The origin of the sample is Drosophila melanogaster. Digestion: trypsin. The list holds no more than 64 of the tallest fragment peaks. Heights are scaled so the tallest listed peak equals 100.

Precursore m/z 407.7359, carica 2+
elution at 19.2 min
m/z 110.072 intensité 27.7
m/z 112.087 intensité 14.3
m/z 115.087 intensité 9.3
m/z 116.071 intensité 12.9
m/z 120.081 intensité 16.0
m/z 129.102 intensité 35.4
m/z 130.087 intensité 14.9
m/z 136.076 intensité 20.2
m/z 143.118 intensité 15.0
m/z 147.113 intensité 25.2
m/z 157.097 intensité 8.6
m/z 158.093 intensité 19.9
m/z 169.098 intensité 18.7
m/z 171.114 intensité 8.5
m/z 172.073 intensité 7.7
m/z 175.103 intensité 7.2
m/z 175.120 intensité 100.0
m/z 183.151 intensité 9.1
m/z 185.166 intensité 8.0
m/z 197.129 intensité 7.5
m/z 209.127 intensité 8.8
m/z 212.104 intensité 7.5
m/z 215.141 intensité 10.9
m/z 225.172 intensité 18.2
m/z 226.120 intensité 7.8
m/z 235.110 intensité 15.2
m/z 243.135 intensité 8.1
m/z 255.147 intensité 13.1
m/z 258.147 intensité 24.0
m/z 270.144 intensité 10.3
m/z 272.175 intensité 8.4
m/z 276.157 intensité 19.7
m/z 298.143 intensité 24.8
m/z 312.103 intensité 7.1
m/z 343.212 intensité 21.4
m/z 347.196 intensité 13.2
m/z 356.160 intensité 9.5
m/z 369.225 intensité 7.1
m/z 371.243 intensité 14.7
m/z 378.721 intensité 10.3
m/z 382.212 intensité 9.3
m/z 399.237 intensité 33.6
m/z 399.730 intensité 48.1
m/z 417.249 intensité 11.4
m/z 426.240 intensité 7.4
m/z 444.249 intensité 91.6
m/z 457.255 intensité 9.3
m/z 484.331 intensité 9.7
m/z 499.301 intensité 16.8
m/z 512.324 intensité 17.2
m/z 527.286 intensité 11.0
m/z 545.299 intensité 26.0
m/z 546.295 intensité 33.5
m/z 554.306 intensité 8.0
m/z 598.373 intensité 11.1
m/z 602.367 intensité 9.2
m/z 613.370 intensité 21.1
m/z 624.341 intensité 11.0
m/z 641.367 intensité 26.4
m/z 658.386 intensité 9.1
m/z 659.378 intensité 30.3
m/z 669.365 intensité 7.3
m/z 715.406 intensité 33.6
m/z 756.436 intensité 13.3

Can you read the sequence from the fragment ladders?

A precursor at m/z 407.7359 with charge 2+ means a neutral mass of 813.457 Da.

y ladder from the C-terminus, baseline water + proton = 19.018:
y1 147.113: +128.095 = K
y2 276.157: +129.044 = E
y3 347.196: +71.039 = A
y4 444.249: +97.053 = P
y5 545.299: +101.050 = T
y6 658.386: +113.087 = L/I
y7 715.406: +57.020 = G
MH+ - last y ion: 99.06 = V

With a calculated mass of 813.460 Da, VGITPAEK is the matched peptide. Caveat: nothing in these steps tells L from I.

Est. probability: 99%
Annotated peaks: {"a2": 129.102, "y1-NH3": 130.087, "y1": 147.113, "b2": 157.097, "y2-H2O": 258.147, "y2": 276.157, "int PAE": 298.143, "y3": 347.196, "y4-H2O": 426.240, "y4": 444.249, "y5-H2O": 527.286, "y5": 545.299, "y6": 658.386, "y7": 715.406}